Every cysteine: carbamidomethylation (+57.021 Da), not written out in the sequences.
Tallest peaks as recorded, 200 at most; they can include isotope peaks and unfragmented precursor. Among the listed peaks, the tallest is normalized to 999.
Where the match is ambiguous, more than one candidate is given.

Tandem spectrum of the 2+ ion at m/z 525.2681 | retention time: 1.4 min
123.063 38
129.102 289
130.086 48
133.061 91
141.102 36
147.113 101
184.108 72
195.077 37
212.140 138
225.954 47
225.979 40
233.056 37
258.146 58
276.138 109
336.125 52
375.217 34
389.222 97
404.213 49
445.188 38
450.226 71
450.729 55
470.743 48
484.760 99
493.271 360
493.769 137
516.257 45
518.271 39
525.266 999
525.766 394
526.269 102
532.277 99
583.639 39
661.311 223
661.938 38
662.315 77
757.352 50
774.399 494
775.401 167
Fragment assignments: 147.113 [y_1], 404.213 [y_3], 532.277 [y_4], 661.311 [y_5], 774.399 [y_6], 276.138 [b_2], 389.222 [b_3], 518.271 [b_4], 129.102 [y_1-H2O], 130.086 [y_1-NH3], 258.146 [y_2-H2O], 212.140 [b_2-CH4SO], 757.352 [b_6-NH3], 493.271 [prec-CH4SO++], 516.257 [prec-H2O++], 525.266 [prec++], 493.769 [prec-CH4SO++ 13C], 525.766 [prec++ 13C], 526.269 [prec++ 13C2], 662.315 [y_5 13C], 775.401 [y_6 13C]
Top candidate: M[+15.9949]KLEQQEK - 0.99
Molecular formula: C43H76N12O16S
Calculated monoisotopic mass: 1048.5223 Da
Precursor error: -0.6 ppm
Explained intensity: 82%
Backbone bonds with an ion: 5 of 7
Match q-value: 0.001
Residues the ladder does not order: M1-K2, Q6-E7

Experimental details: The sample was taken from Scophthalmus maximus. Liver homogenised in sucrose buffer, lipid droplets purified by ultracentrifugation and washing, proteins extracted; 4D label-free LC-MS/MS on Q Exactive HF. Digestion protease: trypsin. Fragmentation: HCD; instrument: Q Exactive HF.